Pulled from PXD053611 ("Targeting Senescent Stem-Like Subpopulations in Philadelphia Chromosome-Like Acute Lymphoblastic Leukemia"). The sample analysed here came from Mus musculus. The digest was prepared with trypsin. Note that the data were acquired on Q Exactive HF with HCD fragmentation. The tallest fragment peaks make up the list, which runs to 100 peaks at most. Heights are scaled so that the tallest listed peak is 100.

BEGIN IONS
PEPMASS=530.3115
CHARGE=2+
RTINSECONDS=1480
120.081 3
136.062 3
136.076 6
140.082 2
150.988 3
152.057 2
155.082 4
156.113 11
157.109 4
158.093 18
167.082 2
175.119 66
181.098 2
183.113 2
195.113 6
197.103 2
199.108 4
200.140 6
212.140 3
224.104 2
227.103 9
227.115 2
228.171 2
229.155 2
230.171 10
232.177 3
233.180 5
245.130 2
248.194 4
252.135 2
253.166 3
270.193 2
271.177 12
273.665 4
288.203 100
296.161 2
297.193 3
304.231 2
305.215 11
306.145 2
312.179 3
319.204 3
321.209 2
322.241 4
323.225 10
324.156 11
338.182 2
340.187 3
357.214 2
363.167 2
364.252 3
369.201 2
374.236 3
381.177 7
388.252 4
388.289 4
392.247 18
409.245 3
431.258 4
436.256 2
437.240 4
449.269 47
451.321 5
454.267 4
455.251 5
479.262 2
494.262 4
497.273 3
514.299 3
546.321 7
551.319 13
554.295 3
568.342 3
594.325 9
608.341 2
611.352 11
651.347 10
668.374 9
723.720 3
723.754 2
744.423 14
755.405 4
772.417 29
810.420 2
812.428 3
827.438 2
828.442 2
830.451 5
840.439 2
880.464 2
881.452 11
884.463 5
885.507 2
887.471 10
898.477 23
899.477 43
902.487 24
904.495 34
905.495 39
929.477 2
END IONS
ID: (tmtpro)-SGPPELR
Match confidence: firm
Modified residues: a TMTpro tag on the N-terminus
Molecular formula: C40[13C]7H79N11[15N]2O14
Calculated mass: 1058.6045 Da
Bonds covered: 5 of 6
Protein match: Chromosome alignment-maintaining phosphoprotein 1 (Champ1, Q8K327)
Stretches of unproven order: P4-E5
Marked peaks: 155.082 is internal-GP, 157.109 is y1-H2O, 158.093 is y1-NH3, 175.119 is y1, 195.113 is internal-PP, 199.108 is internal-PE-CO, 227.103 is internal-PE, 252.135 is internal-GPP, 270.193 is y2-H2O, 271.177 is y2-NH3, 288.203 is y2, 305.215 is cleaved tag, 306.145 is internal-PPE-H2O, 324.156 is internal-PPE, 340.187 is internal-PEL, 364.252 is a1, 381.177 is internal-GPPE, 392.247 is b1, 431.258 is b2-H2O, 437.240 is internal-PPEL, 449.269 is b2, 497.273 is y4-NH3, 514.299 is y4, 546.321 is b3, 594.325 is y5-NH3, 611.352 is y5, 651.347 is y6-NH3, 668.374 is y6, 744.423 is a5, 772.417 is b5, 885.507 is b6